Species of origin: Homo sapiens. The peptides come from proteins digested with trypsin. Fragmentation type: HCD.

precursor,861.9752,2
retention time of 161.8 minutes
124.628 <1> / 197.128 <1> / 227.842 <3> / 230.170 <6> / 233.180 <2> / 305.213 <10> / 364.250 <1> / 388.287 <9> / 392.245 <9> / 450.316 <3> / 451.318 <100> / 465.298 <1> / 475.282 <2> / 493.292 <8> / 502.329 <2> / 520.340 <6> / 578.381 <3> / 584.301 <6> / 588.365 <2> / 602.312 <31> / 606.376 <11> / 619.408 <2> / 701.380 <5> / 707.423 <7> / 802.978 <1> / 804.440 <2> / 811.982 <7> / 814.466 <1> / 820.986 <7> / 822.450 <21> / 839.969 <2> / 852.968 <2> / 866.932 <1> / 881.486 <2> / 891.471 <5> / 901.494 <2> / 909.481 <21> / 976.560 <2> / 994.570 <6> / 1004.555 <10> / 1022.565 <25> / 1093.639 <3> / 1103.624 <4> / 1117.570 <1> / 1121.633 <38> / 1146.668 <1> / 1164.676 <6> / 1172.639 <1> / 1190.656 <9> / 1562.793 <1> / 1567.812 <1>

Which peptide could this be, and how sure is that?
(+304.21)-STLTDSLVC(+47.98)K(+304.21)
Posterior probability: 90%

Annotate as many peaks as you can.
y1 451.318
y2 602.312
y3 701.380
y4 814.466
y5 901.494
y7 1117.570
b1 392.245
b2 493.292
b3 606.376
b4 707.423
b5 822.450
b6 909.481
b7 1022.565
b8 1121.633
y2-H2O 584.301
b2-H2O 475.282
b3-H2O 588.365
b5-H2O 804.440
b6-H2O 891.471
b7-H2O 1004.555
b8-H2O 1103.624
a1 364.250
a2 465.298
a3 578.381
a6 881.486
a7 994.570
a8 1093.639
precursor-H2O^2 852.968
tag ion 305.213

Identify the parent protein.
Elongation factor 2 (EEF2, P13639), residues 33 to 42.